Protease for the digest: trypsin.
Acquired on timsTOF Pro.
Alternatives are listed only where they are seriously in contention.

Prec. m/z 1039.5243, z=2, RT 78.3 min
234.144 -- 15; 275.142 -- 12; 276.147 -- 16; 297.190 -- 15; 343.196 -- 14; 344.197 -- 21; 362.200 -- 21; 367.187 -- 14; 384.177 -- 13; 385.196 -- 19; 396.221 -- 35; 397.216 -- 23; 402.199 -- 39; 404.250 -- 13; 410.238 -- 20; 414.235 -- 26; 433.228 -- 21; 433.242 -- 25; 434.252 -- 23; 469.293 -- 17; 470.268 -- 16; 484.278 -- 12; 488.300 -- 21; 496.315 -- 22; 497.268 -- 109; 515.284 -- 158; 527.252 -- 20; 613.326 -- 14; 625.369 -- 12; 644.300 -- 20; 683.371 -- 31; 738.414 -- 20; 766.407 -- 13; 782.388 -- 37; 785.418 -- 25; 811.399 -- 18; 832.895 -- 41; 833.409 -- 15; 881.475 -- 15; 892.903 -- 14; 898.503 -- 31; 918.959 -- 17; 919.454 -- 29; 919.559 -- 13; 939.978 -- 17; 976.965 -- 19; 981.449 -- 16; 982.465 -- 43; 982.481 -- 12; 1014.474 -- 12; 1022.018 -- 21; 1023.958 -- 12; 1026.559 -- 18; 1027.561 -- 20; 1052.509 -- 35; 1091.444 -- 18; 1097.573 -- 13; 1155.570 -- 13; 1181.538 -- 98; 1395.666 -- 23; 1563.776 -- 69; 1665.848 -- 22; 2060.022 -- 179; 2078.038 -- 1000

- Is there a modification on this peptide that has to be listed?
  The answer is no.

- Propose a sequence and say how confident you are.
  1) IQTATPATLEAGNDYVAQSK (0.99)

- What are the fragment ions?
    234.14 y2
  362.20 y3
  433.24 y4
  981.45 y9
  1052.51 y10
  1181.54 y11
  1395.67 y13
  1563.78 y15
  782.39 y15^2
  832.90 y16^2
  918.96 y18^2
  343.20 b3
  414.24 b4
  515.28 b5
  683.37 b7
  1026.56 b10
  1097.57 b11
  344.20 y3-H2O
  396.22 b4-H2O
  397.22 b4-NH3
  497.27 b5-H2O
  766.41 b8-H2O
  2078.04 p
  402.20 int. QTAT
  919.45 y18^2 13C
  1027.56 b10 13C

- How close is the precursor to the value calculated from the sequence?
  The mass error is +0.6 ppm, as the calculated m/z is 1039.5237.

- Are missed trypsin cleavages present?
  It has none.

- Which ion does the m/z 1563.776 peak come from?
  The ion at m/z 1563.776 is y15, corresponding to the last 15 residues (PATLEAGNDYVAQSK), charge 1+.

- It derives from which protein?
  TonB-linked outer membrane protein, SusC/RagA family (SAMN05444388_102376, A0A1M5J463), residues 518 to 537; it is shared, with other genes numbering 1.